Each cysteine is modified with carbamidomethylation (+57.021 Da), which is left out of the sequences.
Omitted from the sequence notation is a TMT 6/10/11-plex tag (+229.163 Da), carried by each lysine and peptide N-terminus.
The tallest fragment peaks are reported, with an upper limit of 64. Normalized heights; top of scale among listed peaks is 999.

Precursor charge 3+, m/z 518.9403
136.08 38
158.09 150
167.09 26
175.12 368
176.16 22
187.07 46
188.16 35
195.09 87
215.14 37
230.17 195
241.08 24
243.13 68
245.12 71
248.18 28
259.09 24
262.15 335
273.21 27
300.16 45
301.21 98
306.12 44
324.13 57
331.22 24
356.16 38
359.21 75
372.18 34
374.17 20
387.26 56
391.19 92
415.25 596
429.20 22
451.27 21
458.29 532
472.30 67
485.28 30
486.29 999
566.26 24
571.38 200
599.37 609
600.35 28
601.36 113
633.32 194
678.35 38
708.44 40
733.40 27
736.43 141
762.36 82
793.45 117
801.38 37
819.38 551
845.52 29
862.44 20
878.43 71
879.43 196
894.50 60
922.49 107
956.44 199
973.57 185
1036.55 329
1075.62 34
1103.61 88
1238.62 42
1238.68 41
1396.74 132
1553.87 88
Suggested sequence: ANALHGELEESR, 99%
Molecular formula: C62[13C]4H108N19[15N]O23 | Calculated monoisotopic mass: 1553.8001 Da | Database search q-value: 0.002
Fragment annotation:
* 486.29 = b3
* 599.37 = b4
* 415.25 = b2
* 819.38 = y7
* 458.29 = a3
* 175.12 = y1
* 262.15 = y2
* 571.38 = a4
* 956.44 = y8
* 230.17 = whole tag
* 633.32 = y5
* 158.09 = y1-NH3
* 736.43 = b5
* 793.45 = b6
* 922.49 = b7
* 301.21 = b1
* 391.19 = y3
* 195.09 = internal HG
* 762.36 = y6
* 245.12 = y2-NH3
* 243.13 = internal EL
* 894.50 = a7
* 324.13 = internal HGE
* 387.26 = a2
* 187.07 = internal GE
* 300.16 = internal GEL
* 306.12 = internal HGE-H2O
* 708.44 = a5
* 801.38 = y7-H2O
* 215.14 = internal EL-CO
* 372.18 = internal ELE
* 273.21 = a1
* 167.09 = internal HG-CO
* 259.09 = internal EE
* 241.08 = internal EE-H2O
* 429.20 = internal GELE
* 374.17 = y3-NH3

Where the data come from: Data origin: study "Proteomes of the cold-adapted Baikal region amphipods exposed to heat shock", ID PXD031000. Digestion enzyme: trypsin. These spectra were measured on Q Exactive. Note that fragments of known charge are reported as if singly charged.